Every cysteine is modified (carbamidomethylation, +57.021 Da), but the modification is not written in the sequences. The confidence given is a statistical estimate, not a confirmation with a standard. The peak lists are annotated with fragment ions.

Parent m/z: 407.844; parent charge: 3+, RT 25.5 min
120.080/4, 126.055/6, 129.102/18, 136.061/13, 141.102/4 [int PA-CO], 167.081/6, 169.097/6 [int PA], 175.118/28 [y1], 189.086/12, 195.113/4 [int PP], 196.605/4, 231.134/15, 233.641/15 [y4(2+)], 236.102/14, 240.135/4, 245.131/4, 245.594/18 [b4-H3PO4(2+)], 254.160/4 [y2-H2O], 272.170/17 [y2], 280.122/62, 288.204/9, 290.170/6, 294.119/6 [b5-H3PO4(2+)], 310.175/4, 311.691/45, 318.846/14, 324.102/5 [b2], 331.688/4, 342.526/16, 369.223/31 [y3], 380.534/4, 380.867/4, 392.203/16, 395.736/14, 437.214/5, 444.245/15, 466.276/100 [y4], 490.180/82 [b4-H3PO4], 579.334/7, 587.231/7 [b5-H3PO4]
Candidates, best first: {"RS(ph)PS(ph)PAPPPR": 0.99}
Formula: C46H78N16O19P2; Calculated mass: 1220.5104 Da; Backbone bonds with an ion: 5 of 9; Source protein: Serine/arginine repetitive matrix protein 1 (SRRM1, Q8IYB3); Organism: Homo sapiens; Order taken from the database: R1-S2, P3-A6

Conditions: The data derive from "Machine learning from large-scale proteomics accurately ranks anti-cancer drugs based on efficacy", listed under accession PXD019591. The sample under study is from Homo sapiens. Recorded for this sample: material: cancer cell line. Peptides were generated by digestion with trypsin. Data were collected on Q Exactive Plus.